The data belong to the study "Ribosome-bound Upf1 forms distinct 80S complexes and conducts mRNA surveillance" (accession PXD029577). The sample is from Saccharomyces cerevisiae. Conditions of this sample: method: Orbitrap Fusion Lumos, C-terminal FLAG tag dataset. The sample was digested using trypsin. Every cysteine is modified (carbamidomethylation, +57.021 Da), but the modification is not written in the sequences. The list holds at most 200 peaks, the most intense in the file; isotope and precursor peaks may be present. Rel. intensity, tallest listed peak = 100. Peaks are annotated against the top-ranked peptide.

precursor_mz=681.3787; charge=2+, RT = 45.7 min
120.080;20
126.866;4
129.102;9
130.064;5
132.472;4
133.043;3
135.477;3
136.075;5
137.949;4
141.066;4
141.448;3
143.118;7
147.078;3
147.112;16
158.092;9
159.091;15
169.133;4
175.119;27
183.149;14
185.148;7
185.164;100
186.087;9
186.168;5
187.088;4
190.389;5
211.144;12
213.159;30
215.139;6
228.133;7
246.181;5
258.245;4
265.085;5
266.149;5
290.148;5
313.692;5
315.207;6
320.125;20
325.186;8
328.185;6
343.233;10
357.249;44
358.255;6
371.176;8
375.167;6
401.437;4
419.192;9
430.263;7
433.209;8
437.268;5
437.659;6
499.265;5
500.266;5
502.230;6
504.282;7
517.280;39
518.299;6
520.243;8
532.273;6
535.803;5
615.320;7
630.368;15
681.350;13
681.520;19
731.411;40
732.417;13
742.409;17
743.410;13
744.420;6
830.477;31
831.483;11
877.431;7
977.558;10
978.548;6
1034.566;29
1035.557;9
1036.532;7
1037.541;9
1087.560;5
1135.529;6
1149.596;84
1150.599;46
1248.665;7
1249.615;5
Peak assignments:
147.112: y1 +K
357.249: y3 +PI
517.280: y4 +C
630.368: y5 +L
731.411: y6 +T
830.477: y7 +V
977.558: y8 +F
1034.566: y9 +G
1149.596: y10 +D
1248.665: y11 +V
213.159: b2 +LV
328.185: b3 +D
532.273: b5 +GF
129.102: y1-H2O
499.265: y4-H2O
185.164: a2
504.282: a5
183.149: int(PI-CO)
211.144: int(PI)
215.139: int(TL)
320.125: int(DGF)
371.176: int(LCP)
375.167: int(TLC)
419.192: int(VDGF)
120.080: immonium F
133.043: immonium C(cam)
186.168: a2 isotope
358.255: y3 isotope
732.417: y6 isotope
831.483: y7 isotope
1150.599: y10 isotope
Possible sequences: {"LVDGFVTLCPIK": "99%"}
Calculated mass: 1360.7425 Da | Precursor error: +0.3 ppm | Cleavages seen: 10 of 11 | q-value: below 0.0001 | Measured neutral mass: 1360.743 Da | Residues whose order the peaks leave open: P10-I11